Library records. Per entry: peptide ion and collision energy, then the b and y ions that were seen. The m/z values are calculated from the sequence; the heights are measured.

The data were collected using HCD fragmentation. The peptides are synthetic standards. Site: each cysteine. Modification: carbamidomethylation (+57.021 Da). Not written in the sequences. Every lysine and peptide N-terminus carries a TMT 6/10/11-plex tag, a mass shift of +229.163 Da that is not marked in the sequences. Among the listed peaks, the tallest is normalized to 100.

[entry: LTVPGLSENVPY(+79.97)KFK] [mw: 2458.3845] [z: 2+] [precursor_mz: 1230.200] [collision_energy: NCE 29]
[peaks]
{343.254, 12} (b1)
{376.276, 9} (y1)
{444.302, 20} (b2)
{523.344, 4} (y2)
{543.370, 100} (b3)
{640.423, 1} (b4)
{810.529, 11} (b6)
{880.602, 2} (y3)
{897.561, 3} (b7)
{959.018, 28} (y12++)
{969.031, 1} (b13++)
{1008.552, 4} (y13++)
{1026.603, 5} (b8)
{1042.565, 4} (b14++)
{1059.076, 8} (y14++)
{1140.646, 5} (b9)
{1220.684, 26} (y5)
{1239.715, 17} (b10)
{1319.753, 3} (y6)
{1433.796, 2} (y7)
{1649.870, 2} (y9)
{1917.029, 3} (y12)
//

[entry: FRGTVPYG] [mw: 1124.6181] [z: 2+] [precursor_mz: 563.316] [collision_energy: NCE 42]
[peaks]
{239.103, 73} (y2)
{336.155, 100} (y3)
{346.208, 48} (b4++)
{377.239, 11} (b1)
{395.742, 32} (b5++)
{444.269, 60} (b6++)
{525.800, 12} (b7++)
{533.340, 9} (b2)
{590.361, 9} (b3)
{691.409, 41} (b4)
{790.477, 49} (b5)
//

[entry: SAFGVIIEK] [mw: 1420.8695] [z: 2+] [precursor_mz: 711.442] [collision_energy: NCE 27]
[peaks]
{317.202, 44} (b1)
{376.276, 83} (y1)
{388.239, 57} (b2)
{505.318, 49} (y2)
{535.308, 60} (b3)
{592.329, 29} (b4)
{618.402, 73} (y3)
{691.398, 100} (b5)
{731.486, 94} (y4)
{804.482, 57} (b6)
{830.555, 13} (y5)
{887.576, 58} (y6)
{917.566, 33} (b7)
{1034.645, 40} (y7)
{1046.608, 40} (b8)
{1105.682, 27} (y8)
//

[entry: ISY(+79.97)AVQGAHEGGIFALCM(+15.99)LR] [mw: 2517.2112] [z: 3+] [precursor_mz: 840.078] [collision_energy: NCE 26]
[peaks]
{175.119, 15} (y1)
{343.254, 24} (b1)
{595.269, 12} (y4)
{618.802, 79} (b9++)
{683.324, 100} (b10++)
{710.347, 61} (y12++)
{711.834, 35} (b11++)
{740.345, 33} (b12++)
{774.377, 26} (y14++)
{779.390, 20} (y6)
{796.887, 74} (b13++)
{838.406, 9} (y15++)
{843.422, 22} (b5)
{870.421, 35} (b14++)
{905.940, 24} (b15++)
{926.459, 30} (y7)
{962.482, 18} (b16++)
{971.480, 21} (b6)
{1028.502, 13} (b7)
{1096.564, 13} (y9)
{1099.539, 39} (b8)
{1153.586, 43} (y10)
{1282.628, 30} (y11)
//

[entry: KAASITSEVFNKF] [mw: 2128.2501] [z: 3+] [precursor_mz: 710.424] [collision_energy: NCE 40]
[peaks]
{166.086, 3} (y1)
{294.218, 8} (b1++)
{329.736, 14} (b2++)
{365.255, 36} (b3++)
{408.771, 100} (b4++)
{465.313, 38} (b5++)
{515.837, 53} (b6++)
{523.344, 33} (y2)
{559.353, 39} (b7++)
{587.428, 12} (b1)
{623.874, 72} (b8++)
{637.387, 43} (y3)
{658.465, 7} (b2)
{673.408, 18} (b9++)
{729.502, 9} (b3)
{746.942, 1} (b10++)
{784.456, 45} (y4)
{803.964, 2} (b11++)
{816.534, 13} (b4)
{883.524, 13} (y5)
{929.618, 7} (b5)
{1012.567, 5} (y6)
{1030.666, 3} (b6)
{1099.599, 8} (y7)
{1117.698, 2} (b7)
{1200.646, 7} (y8)
{1246.741, 9} (b8)
{1345.809, 3} (b9)
//

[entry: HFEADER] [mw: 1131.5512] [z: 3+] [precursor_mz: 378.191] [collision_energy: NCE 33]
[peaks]
{175.119, 29} (y1)
{184.118, 17} (b1++)
{257.652, 6} (b2++)
{304.162, 90} (y2)
{322.174, 14} (b3++)
{357.692, 3} (b4++)
{367.229, 100} (b1)
{419.188, 11} (y3)
{490.226, 26} (y4)
{514.298, 13} (b2)
{619.268, 22} (y5)
{643.340, 3} (b3)
{766.337, 4} (y6)
//